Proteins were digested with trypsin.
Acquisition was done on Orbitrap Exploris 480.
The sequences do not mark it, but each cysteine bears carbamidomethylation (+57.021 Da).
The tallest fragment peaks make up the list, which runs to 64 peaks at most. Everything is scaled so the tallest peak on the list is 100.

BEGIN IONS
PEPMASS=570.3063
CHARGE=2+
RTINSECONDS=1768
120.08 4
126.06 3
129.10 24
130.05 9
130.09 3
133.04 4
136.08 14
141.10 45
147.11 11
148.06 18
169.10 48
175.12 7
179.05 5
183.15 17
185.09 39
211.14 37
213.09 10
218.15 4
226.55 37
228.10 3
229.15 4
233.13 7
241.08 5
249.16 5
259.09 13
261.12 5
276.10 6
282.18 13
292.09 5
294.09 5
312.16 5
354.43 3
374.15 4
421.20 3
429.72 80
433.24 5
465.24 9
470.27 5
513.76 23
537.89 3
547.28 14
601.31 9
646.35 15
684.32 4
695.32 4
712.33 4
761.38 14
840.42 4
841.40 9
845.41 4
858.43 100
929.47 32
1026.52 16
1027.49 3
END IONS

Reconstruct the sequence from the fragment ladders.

Neutral precursor mass: 1138.598 Da, from m/z 570.3063 at charge 2+.

y series | from C-terminus | start H2O + H+ (19.018):
y1 147.11: +128.09 = K
y2 218.15: +71.04 = A
y4 433.24: +215.09 = tentatively N + T, or Q + S, order unknown
y5 547.28: +114.04 = N
y6 646.35: +99.07 = V
y7 761.38: +115.03 = D
y8 858.43: +97.05 = P
y9 929.47: +71.04 = A
y10 1026.52: +97.05 = P
From the last y ion to the whole peptide (MH+): 113.09 = L/I

The b series goes from the N-terminus, and its starting value is a proton (1.007):
b2 211.14: +210.13 = tentatively L/I + P, order unknown
b3 282.18: +71.04 = A

Together the steps give LPAPDVN<gap 215.09>AK, with each open stretch written as its mass. Any L could be I.

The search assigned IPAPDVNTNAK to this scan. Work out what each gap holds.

- TN: calculated 215.091, observed 215.09
Total: 1138.598 Da calculated, 1138.598 Da from the precursor.

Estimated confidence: 0.99
Ions assigned: y8 (858.43), y8²⁺ (429.72), int(PA) (169.10), int(PA-CO) (141.10), int(PD-CO) (185.09), b2 (211.14), y9 (929.47), y1-H2O (129.10), y10²⁺ (513.76), a2 (183.15), y10 (1026.52), y6 (646.35), y7 (761.38), y5 (547.28), b3 (282.18), y1 (147.11), int(PD) (213.09), y8-NH3 (841.40), y9²⁺ (465.24), y4 (433.24), int(PDV) (312.16), y8-H2O (840.42), y2 (218.15), y1-NH3 (130.09), y8-NH3²⁺ (421.20)